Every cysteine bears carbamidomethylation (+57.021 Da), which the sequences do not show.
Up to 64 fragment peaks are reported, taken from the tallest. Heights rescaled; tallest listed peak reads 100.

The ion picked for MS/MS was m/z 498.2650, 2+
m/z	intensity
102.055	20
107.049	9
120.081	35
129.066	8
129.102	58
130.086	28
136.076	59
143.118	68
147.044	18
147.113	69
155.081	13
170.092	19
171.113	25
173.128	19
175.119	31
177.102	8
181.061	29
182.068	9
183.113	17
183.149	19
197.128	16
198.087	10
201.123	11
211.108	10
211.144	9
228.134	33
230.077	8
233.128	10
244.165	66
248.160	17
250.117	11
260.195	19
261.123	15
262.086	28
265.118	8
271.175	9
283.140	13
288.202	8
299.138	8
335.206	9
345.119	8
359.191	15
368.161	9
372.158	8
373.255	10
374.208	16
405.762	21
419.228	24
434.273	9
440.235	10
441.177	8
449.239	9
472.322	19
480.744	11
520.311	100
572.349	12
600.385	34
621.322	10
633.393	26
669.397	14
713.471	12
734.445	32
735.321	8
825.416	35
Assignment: NM[+15.9949]TLPYLK
ID confidence: 99%
Modified residues: oxidation on M2
Error: -0.3 ppm
Intensity explained: 34%
Bonds covered: 5 of 7
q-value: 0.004
Stretches of unproven order: N1-M2, P5-Y6
Fragment assignments:
129.10: y1-H2O
130.09: y1-NH3
136.08: imm(Y)
147.11: y1
198.09: b2-CH4SO
260.20: y2
262.09: b2
345.12: b3-H2O
374.21: internal LPY
520.31: y4
633.39: y5
734.45: y6

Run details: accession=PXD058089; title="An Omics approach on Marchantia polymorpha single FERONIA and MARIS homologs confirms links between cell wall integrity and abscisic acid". Derived from Marchantia polymorpha. Experimental condition: run type: fraction series; material: thallus with rhizoids; pooled conditions: Tak-1, Tak-2, Mpfer-1, Mpmri-1; extract: strong cation exchange fractionation; fraction: SCX fraction 5. Protein cleavage by trypsin. How were the spectra acquired? On Q Exactive Plus, using HCD.